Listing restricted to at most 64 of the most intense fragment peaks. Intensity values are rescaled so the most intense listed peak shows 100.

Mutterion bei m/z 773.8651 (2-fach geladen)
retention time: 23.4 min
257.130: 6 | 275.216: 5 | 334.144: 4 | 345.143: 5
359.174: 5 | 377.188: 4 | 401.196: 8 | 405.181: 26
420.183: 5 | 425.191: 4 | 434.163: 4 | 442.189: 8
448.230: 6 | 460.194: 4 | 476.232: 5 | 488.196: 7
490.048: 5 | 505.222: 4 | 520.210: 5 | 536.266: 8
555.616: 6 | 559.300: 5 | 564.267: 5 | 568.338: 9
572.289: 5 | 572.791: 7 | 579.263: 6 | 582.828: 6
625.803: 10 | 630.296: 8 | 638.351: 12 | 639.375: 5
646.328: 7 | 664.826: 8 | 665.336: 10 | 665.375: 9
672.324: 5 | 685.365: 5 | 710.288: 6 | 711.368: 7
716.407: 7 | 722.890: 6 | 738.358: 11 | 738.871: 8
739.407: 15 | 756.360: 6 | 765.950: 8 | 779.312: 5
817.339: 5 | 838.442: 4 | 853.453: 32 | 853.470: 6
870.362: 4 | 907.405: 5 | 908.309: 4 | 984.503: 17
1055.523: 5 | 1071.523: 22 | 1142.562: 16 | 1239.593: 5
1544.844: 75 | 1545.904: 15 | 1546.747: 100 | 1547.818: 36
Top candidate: AFADASMNTAYEKK - 0.90
Elemental formula: C67H103N17O23S; Monoisotopic mass: 1545.7133 Da; Error: +1.5 ppm; Intensity explained: 23%; Bonds covered: 6 of 13; Source protein: Cytosolic isocitrate dehydrogenase [NADP] (CICDH, Q9SRZ6); Position in protein: 191-204; Precursor neutral mass: 1545.716 Da
Ion assignments:
853.453 y7+
405.181 b4+
1071.523 y9+
1142.562 y10+
739.407 y6+
638.351 y5+
738.358 y13++
536.266 y9++
345.143 int(ADAS)
1239.593 y11-H2O+
334.144 int(FAD)
377.188 a4+

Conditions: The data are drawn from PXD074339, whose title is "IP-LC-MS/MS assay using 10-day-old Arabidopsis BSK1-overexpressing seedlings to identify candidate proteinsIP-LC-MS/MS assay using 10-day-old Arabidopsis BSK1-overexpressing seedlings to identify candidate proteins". This sample is of Arabidopsis thaliana origin. Recorded for this sample: material: seedlings; time: 10 days; extract: anti-GFP immunoprecipitation. Protein digestion was performed with trypsin. Mass spectrometer: timsTOF Pro. Fragmentation method: CID.